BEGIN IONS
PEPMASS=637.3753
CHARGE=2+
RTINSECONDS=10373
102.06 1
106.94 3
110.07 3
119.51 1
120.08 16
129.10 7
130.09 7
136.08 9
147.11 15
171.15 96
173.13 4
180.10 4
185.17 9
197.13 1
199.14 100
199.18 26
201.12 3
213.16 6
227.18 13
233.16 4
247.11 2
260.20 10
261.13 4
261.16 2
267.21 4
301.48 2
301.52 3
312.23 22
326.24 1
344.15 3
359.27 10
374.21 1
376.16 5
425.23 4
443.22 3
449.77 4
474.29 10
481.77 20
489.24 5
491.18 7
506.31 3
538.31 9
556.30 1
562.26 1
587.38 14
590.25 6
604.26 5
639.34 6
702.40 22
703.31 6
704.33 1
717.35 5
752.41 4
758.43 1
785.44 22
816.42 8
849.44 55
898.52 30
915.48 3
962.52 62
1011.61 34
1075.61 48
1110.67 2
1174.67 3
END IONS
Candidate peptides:
- VVILM(ox)DLDVLK (99%)
Molecular formula: C58H104N12O17S
Mass error: -0.2 ppm
Share of listed intensity explained: 86%
Bonds covered: 10 of 10
Protein: Replication protein A 70 kDa DNA-binding subunit (RPA1, Q5ZJJ2)
Protein positions: 92-102
Organism: Gallus gallus
Observed mass: 1272.736 Da
Order not shown by the fragments: none
Assignments: 129.10 y1-H2O | 130.09 y1-NH3 | 147.11 y1 | 171.15 a2 | 185.17 internal VI-CO | 199.14 b2 | 199.18 internal IL-CO | 213.16 internal VI | 227.18 internal IL | 260.20 y2 | 261.13 internal LM(ox) | 312.23 b3 | 326.24 internal VIL | 344.15 internal DLD | 359.27 y3 | 374.21 internal ILM(ox) | 376.16 internal LM(ox)D | 425.23 y7^2 | 443.22 internal DLDV | 449.77 y8-CH4SO^2 | 474.29 y4 | 481.77 y8^2 | 489.24 internal ILM(ox)D | 491.18 internal M(ox)DLD | 506.31 y9-CH4SO^2 | 538.31 y9^2 | 587.38 y5 | 702.40 y6 | 785.44 y7-CH4SO | 849.44 y7 | 898.52 y8-CH4SO | 915.48 b8 | 962.52 y8 | 1011.61 y9-CH4SO | 1075.61 y9 | 1174.67 y10

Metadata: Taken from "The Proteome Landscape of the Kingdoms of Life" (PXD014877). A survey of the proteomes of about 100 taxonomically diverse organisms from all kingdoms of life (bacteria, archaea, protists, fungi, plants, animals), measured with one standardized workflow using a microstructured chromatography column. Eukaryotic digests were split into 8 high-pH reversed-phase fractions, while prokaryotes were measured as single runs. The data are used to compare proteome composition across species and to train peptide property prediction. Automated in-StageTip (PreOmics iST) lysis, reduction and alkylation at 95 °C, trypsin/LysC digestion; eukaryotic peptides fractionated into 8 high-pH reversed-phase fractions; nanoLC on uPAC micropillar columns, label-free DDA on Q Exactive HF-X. Conditions of this sample: organism: Gallus gallus; fraction: high-pH fraction 7. Proteins were digested with trypsin. The fragmentation method was HCD.